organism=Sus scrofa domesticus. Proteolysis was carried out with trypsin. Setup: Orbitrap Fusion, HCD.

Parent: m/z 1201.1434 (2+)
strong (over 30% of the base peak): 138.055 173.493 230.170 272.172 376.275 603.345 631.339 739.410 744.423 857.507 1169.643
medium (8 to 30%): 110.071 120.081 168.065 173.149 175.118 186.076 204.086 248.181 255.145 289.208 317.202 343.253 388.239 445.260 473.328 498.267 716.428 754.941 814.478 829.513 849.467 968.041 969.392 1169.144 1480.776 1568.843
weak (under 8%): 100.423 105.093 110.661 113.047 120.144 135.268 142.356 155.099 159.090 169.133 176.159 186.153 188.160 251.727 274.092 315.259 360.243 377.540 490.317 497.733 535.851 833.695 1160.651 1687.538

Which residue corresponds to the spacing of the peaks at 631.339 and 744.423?
A residue mass of 113.084, that of leucine or isoleucine (L/I), matches the observed gap of 113.084.

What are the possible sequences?
[TMT6plex]-SAGWIIPM[Oxidation]GLLYDQLPEPR, 99%

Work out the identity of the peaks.
y1 (175.118) | y2 (272.172) | y4 (498.267) | y6 (739.410) | b1 (317.202) | b2 (388.239) | b3 (445.260) | b4 (631.339) | b5 (744.423) | b6 (857.507) | y2-NH3 (255.145) | y13-CH4SO (1480.776) | a1 (289.208) | a2 (360.243) | a4 (603.345) | a5 (716.428) | a6 (829.513) | precursor-CH4SO 2+ (1169.144) | imm(W) (159.090) | cleaved tag (230.170) | precursor-CH4SO 2+ 13C (1169.643)

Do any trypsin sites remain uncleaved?
Missed cleavages: none.

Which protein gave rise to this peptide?
Serotransferrin (TF, P09571), residues 124 to 142 (shared; other genes: 26).

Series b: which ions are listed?
b1, b2, b3, b4, b5 and b6.